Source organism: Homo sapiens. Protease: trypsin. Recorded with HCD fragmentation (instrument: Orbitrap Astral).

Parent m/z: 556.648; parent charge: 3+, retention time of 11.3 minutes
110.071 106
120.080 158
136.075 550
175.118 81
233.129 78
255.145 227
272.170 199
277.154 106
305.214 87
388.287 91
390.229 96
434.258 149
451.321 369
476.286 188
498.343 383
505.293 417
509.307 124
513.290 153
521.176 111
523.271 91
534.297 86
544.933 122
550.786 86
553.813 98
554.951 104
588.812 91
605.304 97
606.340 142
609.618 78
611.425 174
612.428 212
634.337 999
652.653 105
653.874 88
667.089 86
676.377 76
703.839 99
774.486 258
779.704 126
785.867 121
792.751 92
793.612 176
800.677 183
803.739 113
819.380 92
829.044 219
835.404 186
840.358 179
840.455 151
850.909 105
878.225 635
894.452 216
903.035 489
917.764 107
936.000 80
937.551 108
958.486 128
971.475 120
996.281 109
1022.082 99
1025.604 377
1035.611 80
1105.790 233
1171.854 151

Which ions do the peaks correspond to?
175.118 y(1) +R; 272.170 y(2) +P; 498.343 y(4) +LL; 611.425 y(5) +L; 774.486 y(6) +Y; 937.551 y(7) +Y; 434.258 b(1) +[TMTpro]-E; 505.293 b(2) +A; 634.337 b(3) +E; 894.452 b(5) +PY; 255.145 y(2)-NH3; 606.340 a(3); 136.075 Imm-Y; 305.214 intact tag

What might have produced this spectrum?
{"[TMTpro]-EAEPYYLLLPR": "confident"}